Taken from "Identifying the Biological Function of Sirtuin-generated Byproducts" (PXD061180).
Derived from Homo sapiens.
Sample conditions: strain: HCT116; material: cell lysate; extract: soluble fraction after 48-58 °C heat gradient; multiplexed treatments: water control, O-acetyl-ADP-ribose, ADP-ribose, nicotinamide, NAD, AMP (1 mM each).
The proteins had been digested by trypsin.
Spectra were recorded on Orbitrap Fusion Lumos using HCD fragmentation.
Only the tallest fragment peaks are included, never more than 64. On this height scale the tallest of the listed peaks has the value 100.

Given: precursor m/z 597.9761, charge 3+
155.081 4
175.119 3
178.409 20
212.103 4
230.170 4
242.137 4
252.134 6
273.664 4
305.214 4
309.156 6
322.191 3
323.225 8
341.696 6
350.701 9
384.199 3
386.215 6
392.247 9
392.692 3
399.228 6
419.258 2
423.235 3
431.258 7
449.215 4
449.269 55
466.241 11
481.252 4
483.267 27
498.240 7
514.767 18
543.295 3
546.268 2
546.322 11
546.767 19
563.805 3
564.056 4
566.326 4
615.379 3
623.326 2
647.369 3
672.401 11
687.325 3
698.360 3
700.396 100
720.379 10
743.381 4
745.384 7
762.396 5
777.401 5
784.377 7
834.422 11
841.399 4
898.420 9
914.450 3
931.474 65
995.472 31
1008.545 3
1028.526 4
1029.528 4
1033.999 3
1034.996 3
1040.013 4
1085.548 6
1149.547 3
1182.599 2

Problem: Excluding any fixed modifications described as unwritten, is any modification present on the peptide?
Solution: Yes. To be listed: a TMTpro tag on the N-terminus and oxidation on M12.

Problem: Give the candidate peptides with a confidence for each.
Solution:
* (+304.21)-SGPPGPPGGPGM(+15.99)PPGGR, probability 99%

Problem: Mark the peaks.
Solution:
155.081 int. GP
175.119 y1
212.103 int. PGG
242.137 y5^2
252.134 int. GPP
305.214 tag ion
309.156 int. GPPG
386.215 y4
392.247 b1
392.692 y8^2
431.258 b2-H2O
449.269 b2
466.241 y5-NH3
483.267 y5
498.240 y11^2
514.767 y12-CH4SO^2
546.322 b3
546.767 y12^2
623.326 y7-CH4SO
672.401 a5
687.325 y7
700.396 b5
720.379 y8-CH4SO
777.401 y9-CH4SO
784.377 y8
834.422 y10-CH4SO
841.399 y9
898.420 y10
931.474 y11-CH4SO
995.472 y11
1008.545 b9
1028.526 y12-CH4SO
1029.528 y12-CH4SO M+1
1085.548 y13-CH4SO
1149.547 y13
1182.599 y14-CH4SO

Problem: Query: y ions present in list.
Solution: y1, y4, y5, y7, y8, y9, y10, y11, y12 and y13.